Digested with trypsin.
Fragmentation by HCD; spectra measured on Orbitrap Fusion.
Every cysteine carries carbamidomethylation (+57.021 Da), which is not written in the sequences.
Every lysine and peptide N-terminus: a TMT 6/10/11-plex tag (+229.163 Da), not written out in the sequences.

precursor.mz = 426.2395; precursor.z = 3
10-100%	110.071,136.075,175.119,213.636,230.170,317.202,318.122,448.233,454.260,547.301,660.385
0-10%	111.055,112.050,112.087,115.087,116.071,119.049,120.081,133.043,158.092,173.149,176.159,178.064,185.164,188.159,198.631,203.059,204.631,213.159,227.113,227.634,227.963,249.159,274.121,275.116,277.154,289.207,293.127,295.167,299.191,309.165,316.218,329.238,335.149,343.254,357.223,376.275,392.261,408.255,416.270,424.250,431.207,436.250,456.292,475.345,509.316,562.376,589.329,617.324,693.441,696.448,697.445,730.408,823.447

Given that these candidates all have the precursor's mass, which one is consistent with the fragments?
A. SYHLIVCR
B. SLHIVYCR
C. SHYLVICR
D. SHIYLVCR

Answer: C

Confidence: confident, 99%
Ions assigned: Imm-H (110.071); Imm-R-NH3 (112.087); Imm-C(cam) (133.043); Imm-Y (136.075); y1-NH3 (158.092); y1 (175.119); int LV-CO (185.164); int LV (213.159); b2^2+ (227.634); tag ion (230.170); int YL-CO (249.159); int IC (274.121); int YL (277.154); a1 (289.207); b3^2+ (309.165); b1 (317.202); y2-NH3 (318.122); y2 (335.149); y3-NH3 (431.207); b2-H2O (436.250); y3 (448.233); b2 (454.260); y4 (547.301); a3 (589.329); b3 (617.324); y5 (660.385); b4 (730.408); y6 (823.447)